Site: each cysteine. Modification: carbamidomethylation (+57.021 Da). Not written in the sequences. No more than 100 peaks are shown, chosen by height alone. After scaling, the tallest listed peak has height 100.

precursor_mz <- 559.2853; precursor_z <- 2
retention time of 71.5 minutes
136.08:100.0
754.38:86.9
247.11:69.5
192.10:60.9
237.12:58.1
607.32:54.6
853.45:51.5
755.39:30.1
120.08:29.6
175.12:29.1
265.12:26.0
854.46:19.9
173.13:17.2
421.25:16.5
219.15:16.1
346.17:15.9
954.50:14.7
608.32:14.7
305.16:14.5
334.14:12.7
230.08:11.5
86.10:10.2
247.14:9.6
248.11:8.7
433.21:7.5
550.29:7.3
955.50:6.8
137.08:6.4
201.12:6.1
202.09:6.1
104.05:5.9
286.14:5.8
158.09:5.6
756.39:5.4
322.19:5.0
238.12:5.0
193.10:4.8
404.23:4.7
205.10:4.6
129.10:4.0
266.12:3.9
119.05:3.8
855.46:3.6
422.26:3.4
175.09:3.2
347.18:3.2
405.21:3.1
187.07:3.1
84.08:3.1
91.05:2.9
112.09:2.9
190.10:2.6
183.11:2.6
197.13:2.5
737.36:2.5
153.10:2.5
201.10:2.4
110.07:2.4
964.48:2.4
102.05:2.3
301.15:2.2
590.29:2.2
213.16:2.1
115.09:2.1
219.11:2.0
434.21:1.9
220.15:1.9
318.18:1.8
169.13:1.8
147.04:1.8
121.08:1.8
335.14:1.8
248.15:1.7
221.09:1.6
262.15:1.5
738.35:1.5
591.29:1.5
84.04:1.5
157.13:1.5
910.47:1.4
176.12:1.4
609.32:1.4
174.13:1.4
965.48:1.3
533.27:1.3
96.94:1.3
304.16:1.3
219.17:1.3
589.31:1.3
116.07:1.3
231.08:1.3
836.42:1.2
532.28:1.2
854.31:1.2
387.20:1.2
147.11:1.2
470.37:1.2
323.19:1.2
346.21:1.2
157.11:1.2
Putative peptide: YTVFGEVFR
Posterior probability: 99%
Could also be: -
Formula: C54H76N12O14 | Precursor error: -3.9 ppm | Bond coverage: 8 of 8 | Protein: Peptidyl-prolyl cis-trans isomerase (ppiC, A0A0K2GG93) | Neutral mass: 1116.556 Da | Order taken from the database: none
Fragment assignments: {"84.04": "imm E-H2O", "102.05": "imm E", "112.09": "imm R-NH3", "120.08": "imm F", "121.08": "imm F isotope", "136.08": "imm Y", "137.08": "imm Y isotope", "157.11": "y1-H2O", "158.09": "y1-NH3", "173.13": "int(TV-CO)", "174.13": "int(TV-CO) isotope", "175.12": "y1", "176.12": "y1 isotope", "183.11": "int(TV-H2O)", "187.07": "int(GE)", "201.12": "int(TV)", "205.10": "int(FG)", "219.15": "int(VF-CO)", "220.15": "int(VF-CO) isotope", "237.12": "a2", "238.12": "a2 isotope", "247.11": "b2-H2O", "247.14": "int(VF)", "248.11": "b2-H2O isotope", "248.15": "int(VF) isotope", "265.12": "b2", "266.12": "b2 isotope", "286.14": "int(GEV)", "304.16": "y5++", "305.16": "y2-NH3", "322.19": "y2", "323.19": "y2 isotope", "334.14": "int(FGE)", "335.14": "int(FGE) isotope", "346.17": "b3-H2O", "347.18": "b3-H2O isotope", "404.23": "y3-NH3", "405.21": "int(TVFG)", "421.25": "y3", "422.26": "y3 isotope", "433.21": "int(VFGE)", "434.21": "int(VFGE) isotope", "533.27": "y4-NH3", "550.29": "y4", "589.31": "y5-H2O", "590.29": "y5-NH3", "591.29": "y5-NH3 isotope", "607.32": "y5", "608.32": "y5 isotope", "609.32": "y5 2nd isotope", "737.36": "y6-NH3", "738.35": "y6-NH3 isotope", "754.38": "y6", "755.39": "y6 isotope", "756.39": "y6 2nd isotope", "836.42": "y7-NH3", "853.45": "y7", "854.46": "y7 isotope", "855.46": "y7 2nd isotope", "954.50": "y8", "955.50": "y8 isotope"}

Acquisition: Source species: Nitrospira moscoviensis. Conditions of this sample: run type: fraction series; strain: M-1; genome: NZ_CP011801.1; material: cells; medium: NOB mineral salts medium with nitrite; setting: membrane bioreactor, steady state; extract: soluble protein fraction, high pH reversed-phase fractionated; fraction: high pH fraction 6. Proteins were subjected to digestion with trypsin. Which instrument? Q Exactive.